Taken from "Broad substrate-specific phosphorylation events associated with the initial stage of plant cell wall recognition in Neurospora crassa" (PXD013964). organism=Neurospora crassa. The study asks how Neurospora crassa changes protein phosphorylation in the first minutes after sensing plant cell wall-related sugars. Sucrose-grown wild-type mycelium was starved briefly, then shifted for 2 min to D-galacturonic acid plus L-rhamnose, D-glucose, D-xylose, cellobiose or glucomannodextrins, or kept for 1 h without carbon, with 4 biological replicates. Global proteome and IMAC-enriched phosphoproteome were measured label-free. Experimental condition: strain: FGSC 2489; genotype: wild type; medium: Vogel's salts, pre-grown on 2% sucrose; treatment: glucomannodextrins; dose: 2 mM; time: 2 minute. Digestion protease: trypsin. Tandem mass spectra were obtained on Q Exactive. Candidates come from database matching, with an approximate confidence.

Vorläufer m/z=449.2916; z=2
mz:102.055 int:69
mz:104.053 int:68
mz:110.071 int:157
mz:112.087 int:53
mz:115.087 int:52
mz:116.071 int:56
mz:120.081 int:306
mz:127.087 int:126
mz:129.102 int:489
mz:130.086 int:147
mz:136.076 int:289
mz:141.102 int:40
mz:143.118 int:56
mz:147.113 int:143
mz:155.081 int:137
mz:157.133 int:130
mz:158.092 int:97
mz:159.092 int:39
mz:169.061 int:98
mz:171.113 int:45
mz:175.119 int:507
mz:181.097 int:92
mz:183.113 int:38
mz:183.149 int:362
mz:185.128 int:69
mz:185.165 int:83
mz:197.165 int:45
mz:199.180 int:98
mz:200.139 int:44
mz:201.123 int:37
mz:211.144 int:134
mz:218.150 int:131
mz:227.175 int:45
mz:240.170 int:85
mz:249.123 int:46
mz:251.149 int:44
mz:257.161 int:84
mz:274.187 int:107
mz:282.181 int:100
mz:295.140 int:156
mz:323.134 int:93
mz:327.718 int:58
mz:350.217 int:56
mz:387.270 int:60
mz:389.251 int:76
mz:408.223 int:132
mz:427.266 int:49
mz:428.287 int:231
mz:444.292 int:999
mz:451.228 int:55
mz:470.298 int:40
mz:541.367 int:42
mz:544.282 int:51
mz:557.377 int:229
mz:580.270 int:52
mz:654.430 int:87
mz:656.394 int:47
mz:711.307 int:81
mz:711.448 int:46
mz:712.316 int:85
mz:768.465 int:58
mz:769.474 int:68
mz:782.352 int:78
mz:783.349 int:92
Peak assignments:
147.113: y1
218.150: y2
428.287: y4
541.367: y5
656.394: y6
470.298: b4
129.102: y1-H2O
130.086: y1-NH3
200.139: y2-H2O
201.123: y2-NH3
Likeliest peptide: KLDIPLAK, probability 90%
Calculated mass: 896.5695 Da
Mass error: -1.0 ppm
Intensity explained: 17%
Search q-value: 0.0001
Protein: Small nucleolar ribonucleoprotein complex subunit Utp14 (NCU07058, Q7S5V9)
Residues: 306-313
Protein's organism: Neurospora crassa
Residues the ladder does not order: K1-L2, P5-L6